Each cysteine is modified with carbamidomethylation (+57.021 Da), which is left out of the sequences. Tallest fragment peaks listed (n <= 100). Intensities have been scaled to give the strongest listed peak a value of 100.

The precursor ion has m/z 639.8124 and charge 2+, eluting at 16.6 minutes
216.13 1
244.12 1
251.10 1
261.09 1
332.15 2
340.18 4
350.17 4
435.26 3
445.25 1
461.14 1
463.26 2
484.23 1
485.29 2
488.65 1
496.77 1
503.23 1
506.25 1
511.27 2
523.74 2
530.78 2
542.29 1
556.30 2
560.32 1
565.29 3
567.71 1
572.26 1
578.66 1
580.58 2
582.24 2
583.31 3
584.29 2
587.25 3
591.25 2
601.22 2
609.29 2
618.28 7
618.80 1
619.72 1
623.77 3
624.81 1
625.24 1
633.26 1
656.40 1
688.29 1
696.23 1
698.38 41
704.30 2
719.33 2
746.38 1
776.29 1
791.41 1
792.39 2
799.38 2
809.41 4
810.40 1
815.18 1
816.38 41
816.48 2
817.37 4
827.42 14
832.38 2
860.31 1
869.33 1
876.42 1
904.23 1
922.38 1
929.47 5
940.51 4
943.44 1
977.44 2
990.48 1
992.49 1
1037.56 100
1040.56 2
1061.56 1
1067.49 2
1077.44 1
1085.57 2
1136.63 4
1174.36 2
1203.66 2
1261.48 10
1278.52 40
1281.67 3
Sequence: unidentified

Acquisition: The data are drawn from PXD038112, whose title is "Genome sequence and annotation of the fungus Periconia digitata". Sample: Periconia digitata. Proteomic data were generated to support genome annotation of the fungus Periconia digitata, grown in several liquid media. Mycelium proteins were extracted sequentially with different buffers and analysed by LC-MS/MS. Sample details: strain: Y3 (CNCM I-4278); material: mycelium. Digested with trypsin. The spectra were recorded on timsTOF Pro.